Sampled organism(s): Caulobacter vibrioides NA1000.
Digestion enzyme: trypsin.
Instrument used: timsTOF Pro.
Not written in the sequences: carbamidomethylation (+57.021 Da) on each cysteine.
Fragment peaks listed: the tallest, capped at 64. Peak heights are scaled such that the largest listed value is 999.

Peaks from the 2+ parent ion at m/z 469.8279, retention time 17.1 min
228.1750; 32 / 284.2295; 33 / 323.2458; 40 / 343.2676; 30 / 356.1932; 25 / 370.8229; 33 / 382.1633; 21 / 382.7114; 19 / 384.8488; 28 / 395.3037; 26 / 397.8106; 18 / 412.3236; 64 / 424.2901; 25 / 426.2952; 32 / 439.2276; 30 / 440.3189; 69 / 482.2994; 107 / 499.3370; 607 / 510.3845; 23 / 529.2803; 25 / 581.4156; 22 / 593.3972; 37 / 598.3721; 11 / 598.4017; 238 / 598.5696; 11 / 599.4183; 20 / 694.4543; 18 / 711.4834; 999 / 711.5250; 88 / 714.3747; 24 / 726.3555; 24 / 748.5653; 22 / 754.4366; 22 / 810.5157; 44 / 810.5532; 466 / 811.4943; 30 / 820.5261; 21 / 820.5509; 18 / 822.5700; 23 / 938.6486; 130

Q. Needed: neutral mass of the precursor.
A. Taking the proton mass 1.00728 off the m/z and then multiplying by 2 gives 937.641 Da.

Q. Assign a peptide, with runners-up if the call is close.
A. KVLVPVKR 98%

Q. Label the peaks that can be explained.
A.
228.18: b2
323.25: b3-H2O
412.32: a4
424.29: VPVK internal
440.32: b4
482.30: y4-NH3
499.34: y4
598.40: y5
694.45: y6-NH3
711.48: y6
810.55: y7
938.65: precursor